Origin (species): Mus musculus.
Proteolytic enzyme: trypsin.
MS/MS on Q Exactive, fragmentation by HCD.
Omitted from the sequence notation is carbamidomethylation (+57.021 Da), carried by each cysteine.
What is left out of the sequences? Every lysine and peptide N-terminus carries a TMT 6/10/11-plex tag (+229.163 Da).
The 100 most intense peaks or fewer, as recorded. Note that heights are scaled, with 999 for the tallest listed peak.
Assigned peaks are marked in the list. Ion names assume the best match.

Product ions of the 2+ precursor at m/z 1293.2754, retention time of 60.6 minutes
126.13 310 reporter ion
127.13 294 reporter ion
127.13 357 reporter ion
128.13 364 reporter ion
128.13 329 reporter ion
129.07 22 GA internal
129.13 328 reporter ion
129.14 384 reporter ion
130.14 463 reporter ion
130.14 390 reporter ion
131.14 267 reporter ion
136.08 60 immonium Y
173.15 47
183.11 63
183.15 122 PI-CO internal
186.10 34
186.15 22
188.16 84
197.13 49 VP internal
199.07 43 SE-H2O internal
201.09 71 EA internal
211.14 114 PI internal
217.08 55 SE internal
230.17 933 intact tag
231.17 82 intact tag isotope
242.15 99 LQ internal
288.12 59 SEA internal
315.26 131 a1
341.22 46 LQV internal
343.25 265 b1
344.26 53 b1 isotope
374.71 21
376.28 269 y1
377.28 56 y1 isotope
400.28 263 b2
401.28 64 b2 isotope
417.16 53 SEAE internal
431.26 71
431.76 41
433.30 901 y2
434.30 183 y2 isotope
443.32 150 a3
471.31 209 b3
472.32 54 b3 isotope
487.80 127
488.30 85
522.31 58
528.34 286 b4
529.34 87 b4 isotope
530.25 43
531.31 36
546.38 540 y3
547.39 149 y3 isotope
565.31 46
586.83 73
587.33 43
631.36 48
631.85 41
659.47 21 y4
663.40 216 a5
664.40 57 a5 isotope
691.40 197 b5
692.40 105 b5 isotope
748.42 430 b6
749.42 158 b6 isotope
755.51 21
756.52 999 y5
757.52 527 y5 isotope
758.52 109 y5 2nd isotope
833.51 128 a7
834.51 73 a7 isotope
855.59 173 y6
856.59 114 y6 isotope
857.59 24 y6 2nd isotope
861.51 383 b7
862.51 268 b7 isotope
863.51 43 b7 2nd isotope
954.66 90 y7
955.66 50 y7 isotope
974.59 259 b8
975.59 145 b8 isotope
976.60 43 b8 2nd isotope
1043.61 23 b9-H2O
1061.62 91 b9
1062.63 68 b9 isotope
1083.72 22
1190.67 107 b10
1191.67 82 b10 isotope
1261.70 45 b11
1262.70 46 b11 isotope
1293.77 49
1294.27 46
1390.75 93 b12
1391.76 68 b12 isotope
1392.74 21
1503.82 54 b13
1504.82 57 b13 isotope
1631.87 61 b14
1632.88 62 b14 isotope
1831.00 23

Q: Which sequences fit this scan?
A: LGAGYGLLSEAELQVVPIIGK (99%)

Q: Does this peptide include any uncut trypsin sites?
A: Missed cleavages: none.

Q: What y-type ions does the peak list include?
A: y1, y2, y3, y4, y5, y6 and y7.

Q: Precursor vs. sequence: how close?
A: The m/z calculates to 1293.2696, so the error is +4.5 ppm.